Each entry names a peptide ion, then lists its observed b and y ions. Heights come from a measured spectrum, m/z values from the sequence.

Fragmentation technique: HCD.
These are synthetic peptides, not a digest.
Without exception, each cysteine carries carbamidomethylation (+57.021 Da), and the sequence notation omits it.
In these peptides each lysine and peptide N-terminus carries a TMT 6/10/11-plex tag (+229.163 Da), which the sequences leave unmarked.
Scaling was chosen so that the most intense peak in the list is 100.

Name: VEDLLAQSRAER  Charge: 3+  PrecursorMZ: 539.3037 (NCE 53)
175.119	62	y1
304.162	6	y2
309.670	2	y5 2+
329.239	23	b1
375.199	11	y3
458.281	19	b2
465.759	1	y8 2+
522.301	3	y9 2+
573.308	100	b3
686.392	13	b4
799.476	2	b5

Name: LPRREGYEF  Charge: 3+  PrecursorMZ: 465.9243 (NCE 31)
166.086	100	y1
298.708	10	b3 2+
343.254	20	b1
376.758	15	b4 2+
469.790	15	b6 2+
527.259	10	y8 2+
551.322	10	b7 2+
615.843	35	b8 2+
800.357	5	y6

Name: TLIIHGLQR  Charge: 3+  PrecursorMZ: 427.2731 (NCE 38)
175.119	22	y1
303.178	5	y2
305.675	39	y5 2+
331.218	32	b1
362.217	1	y6 2+
404.268	4	b5 2+
416.262	6	y3
432.779	6	b6 2+
444.302	100	b2
473.283	77	y4
557.386	69	b3
610.342	32	y5
670.470	15	b4
723.426	6	y6

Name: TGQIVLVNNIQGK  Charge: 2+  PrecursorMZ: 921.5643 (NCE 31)
331.218	29	b1
376.276	66	y1
388.239	16	b2
433.297	85	y2
516.298	71	b3
561.356	66	y3
629.382	86	b4
674.440	16	y4
728.450	100	b5
788.483	27	y5
841.534	81	b6
902.526	82	y6
940.603	64	b7
1001.594	58	y7
1054.646	24	b8
1114.678	65	y8
1168.689	34	b9
1213.747	57	y9
1281.773	23	b10
1326.831	18	y10
1409.831	20	b11
1454.889	4	y11
1511.911	13	y12

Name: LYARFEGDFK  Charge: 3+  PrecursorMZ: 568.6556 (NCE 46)
343.254	92	b1
348.200	5	y4 2+
367.232	20	b4 2+
376.276	68	y1
505.287	6	b6 2+
506.318	100	b2
523.344	95	y2
533.798	2	b7 2+
564.306	4	y7 2+
577.355	51	b3
591.311	35	b8 2+
599.825	3	y8 2+
638.371	13	y3
681.356	7	y9 2+
695.393	43	y4
733.456	3	b4
824.435	24	y5
971.504	13	y6
1181.615	8	b8